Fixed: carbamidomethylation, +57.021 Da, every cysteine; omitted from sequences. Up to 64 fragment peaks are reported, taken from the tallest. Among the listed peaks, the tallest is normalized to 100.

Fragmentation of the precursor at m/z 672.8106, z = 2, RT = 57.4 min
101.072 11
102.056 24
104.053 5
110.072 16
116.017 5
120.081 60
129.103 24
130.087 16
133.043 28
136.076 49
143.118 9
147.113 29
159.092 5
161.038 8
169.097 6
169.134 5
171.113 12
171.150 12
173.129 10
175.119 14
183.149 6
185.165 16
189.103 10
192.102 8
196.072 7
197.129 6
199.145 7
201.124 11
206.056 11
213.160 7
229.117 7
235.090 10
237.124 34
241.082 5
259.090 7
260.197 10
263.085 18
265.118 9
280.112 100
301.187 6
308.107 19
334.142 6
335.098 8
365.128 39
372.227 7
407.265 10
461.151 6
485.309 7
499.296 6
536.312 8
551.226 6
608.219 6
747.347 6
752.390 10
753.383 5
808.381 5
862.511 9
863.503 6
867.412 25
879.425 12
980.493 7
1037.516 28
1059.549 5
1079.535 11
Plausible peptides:
1) CFGIDSEEFLK, 99%
Calculated mass: 1343.6068 Da
Backbone bonds with an ion: 8 of 10
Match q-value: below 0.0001
Precursor neutral mass: 1343.607 Da
Stretches of unproven order: C1-F2, S6-E7
Matched peaks: y1 147.113, y2 260.197, y3 407.265, y4 536.312, y6 752.390, y7 867.412, y8 980.493, y9 1037.516, b2 308.107, b3 365.128, y1-H2O 129.103, y1-NH3 130.087, a1 133.043, a2 280.112, internal-GI-CO 143.118, internal-GI 171.113, internal-ID-CO 201.124, internal-ID 229.117, internal-DSEE 461.151, immonium E 102.056, immonium F 120.081

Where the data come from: Apparently 1 µg total protein injected on a Q Exactive with a 12 cm column at room temperature; acetic acid may have been used in extraction. The protease used was trypsin. How were the ions fragmented? By HCD.